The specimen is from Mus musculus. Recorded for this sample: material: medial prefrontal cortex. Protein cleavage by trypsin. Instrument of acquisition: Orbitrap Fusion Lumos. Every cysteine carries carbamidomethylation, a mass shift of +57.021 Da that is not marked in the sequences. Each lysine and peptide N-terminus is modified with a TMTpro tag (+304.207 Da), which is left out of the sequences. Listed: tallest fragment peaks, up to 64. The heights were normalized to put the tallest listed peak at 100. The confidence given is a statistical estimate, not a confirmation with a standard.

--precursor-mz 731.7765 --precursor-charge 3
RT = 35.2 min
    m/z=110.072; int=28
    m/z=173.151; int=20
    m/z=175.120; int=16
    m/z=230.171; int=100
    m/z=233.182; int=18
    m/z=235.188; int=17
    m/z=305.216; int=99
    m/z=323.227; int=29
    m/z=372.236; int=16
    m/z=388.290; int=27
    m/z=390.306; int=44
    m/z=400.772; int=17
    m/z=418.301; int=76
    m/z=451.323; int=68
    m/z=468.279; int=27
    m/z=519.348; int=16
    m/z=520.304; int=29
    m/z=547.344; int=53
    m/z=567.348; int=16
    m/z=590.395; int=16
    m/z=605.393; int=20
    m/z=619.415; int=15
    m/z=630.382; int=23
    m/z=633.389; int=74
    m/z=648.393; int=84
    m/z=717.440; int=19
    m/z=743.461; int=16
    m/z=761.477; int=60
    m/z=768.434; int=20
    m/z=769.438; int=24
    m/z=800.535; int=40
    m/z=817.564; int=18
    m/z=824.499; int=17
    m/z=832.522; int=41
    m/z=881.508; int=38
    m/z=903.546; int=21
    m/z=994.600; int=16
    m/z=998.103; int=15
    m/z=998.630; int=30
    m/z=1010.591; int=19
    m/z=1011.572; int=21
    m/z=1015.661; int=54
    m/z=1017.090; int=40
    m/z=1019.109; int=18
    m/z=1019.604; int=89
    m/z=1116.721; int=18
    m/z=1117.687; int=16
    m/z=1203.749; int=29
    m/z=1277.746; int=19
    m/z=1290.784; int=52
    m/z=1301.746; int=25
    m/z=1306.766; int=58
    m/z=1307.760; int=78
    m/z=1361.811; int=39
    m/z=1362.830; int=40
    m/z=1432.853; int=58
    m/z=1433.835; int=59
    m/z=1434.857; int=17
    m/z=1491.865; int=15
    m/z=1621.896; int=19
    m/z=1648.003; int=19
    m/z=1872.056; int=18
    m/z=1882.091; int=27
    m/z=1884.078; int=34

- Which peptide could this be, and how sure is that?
  IETIAASSTPTPIRK (99%)

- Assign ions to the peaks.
  451.32 (y1+) | 817.56 (y4+) | 1015.66 (y6+) | 1116.72 (y7+) | 1203.75 (y8+) | 1290.78 (y9+) | 1361.81 (y10+) | 1432.85 (y11+) | 418.30 (b1+) | 547.34 (b2+) | 648.39 (b3+) | 761.48 (b4+) | 832.52 (b5+) | 903.55 (b6+) | 590.40 (y2-NH3+) | 800.54 (y4-NH3+) | 400.77 (y4-NH3++) | 998.63 (y6-NH3+) | 630.38 (b3-H2O+) | 743.46 (b4-H2O+) | 390.31 (a1+) | 519.35 (a2+) | 305.22 (whole tag)

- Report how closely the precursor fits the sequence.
  Expected m/z 731.7748; deviation +2.3 ppm.

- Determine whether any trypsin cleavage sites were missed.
  Missed cleavage count: 1; located after R14.

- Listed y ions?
  y1, y4, y6, y7, y8, y9, y10 and y11.